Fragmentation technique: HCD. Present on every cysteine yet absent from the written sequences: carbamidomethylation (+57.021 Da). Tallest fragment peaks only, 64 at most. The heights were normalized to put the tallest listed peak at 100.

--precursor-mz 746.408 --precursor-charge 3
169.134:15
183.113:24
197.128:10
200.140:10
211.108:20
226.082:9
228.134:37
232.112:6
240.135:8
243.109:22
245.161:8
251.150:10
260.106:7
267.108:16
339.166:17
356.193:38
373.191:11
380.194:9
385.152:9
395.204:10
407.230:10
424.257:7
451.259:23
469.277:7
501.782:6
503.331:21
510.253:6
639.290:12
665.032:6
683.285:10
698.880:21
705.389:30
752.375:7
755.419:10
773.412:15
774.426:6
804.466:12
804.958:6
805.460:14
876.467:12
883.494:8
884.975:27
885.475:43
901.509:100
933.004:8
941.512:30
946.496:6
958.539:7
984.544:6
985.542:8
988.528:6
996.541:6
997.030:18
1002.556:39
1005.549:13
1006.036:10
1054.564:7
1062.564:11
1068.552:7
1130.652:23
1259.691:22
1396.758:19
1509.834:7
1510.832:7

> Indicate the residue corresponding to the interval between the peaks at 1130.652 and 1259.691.
Here the gap is 129.039, a match for glutamate (E) with its residue mass of 129.043.

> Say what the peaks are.
503.331	y4
705.389	y6 +SD
804.466	y7 +V
901.509	y8 +P
451.259	y8²⁺
1002.556	y9 +T
501.782	y9²⁺
1130.652	y10 +K
1259.691	y11 +E
1396.758	y12 +H
698.880	y12²⁺
1509.834	y13 +L
755.419	y13²⁺
804.958	y14²⁺ +V
884.975	y15²⁺ +C
941.512	y16²⁺ +L
1005.549	y17²⁺ +Q
1062.564	y18²⁺ +N
228.134	b2 +LN
356.193	b3 +Q
469.277	b4 +L
883.494	y8-H2O
984.544	y9-H2O
985.542	y9-NH3
876.467	y15-NH3²⁺
933.004	y16-NH3²⁺
996.541	y17-H2O²⁺
997.030	y17-NH3²⁺
211.108	b2-NH3
339.166	b3-NH3
200.140	a2
169.134	int. PV-CO
197.128	int. PV
232.112	int. CV-CO
243.109	int. NQ
251.150	int. LH
260.106	int. CV
267.108	int. HE
373.191	int. LCV
380.194	int. LHE
395.204	int. HEK
510.253	int. CVLH
885.475	y15²⁺+i
1510.832	y13+i

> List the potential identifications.
LNQLCVLHEKTPVSDRVTK (confidence 99%)

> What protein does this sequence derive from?
Albumin (ALB, P02768), residues 481 to 499.